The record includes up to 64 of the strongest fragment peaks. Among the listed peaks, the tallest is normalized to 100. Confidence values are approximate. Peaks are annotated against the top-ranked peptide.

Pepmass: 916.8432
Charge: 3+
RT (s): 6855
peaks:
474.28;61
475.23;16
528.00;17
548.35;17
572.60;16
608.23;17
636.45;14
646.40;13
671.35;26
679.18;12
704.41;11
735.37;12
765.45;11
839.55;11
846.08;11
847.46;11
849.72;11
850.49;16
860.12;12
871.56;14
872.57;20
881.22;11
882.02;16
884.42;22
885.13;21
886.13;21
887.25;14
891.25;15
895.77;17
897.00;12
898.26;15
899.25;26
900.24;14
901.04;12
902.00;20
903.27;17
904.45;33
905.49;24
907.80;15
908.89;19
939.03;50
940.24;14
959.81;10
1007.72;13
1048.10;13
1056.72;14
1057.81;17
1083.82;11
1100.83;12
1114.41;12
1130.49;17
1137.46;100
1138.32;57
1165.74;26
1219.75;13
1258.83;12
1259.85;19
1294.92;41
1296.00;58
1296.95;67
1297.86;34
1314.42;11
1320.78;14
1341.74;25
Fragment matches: y3 at 636.45; y4 at 735.37; y5 at 872.57; y7 at 1100.83; y10 at 1341.74; y10++ at 671.35; y12++ at 765.45; y14++ at 850.49; b8 at 1219.75; b10++ at 704.41; b15++ at 939.03; b16++ at 1007.72; b18++ at 1114.41
Best hit: MK(+304.21)LPQFGISTPGSDLHVNAK(+304.21)
Assignment confidence: 75%
Neutral mass: 2747.508 Da

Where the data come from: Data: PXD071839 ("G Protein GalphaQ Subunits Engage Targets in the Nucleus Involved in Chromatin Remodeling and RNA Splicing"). This sample is of Homo sapiens origin. Proximity labeling screen to identify signaling partners of the G protein alpha subunit Galphaq in HEK293A cells using TurboID fused to wild-type or constitutively active (Q209L) Galphaq, with a plasma membrane-targeted TurboID-CaaX as a non-specific control, each in triplicate. Biotinylated proteins were captured by streptavidin and quantified by TMT10plex multiplexed LC-MS/MS. Conditions of this sample: strain: HEK293A; material: cells; extract: streptavidin pulldown of biotinylated proteins; multiplexed conditions: Galphaq(Q209L)-TurboID, Galphaq(wild type)-TurboID, TurboID-CaaX control. The peptides come from proteins digested with trypsin. Mass spectrometer Orbitrap Fusion, fragmentation CID. Fragment masses are of low resolution, good to about 0.5 m/z.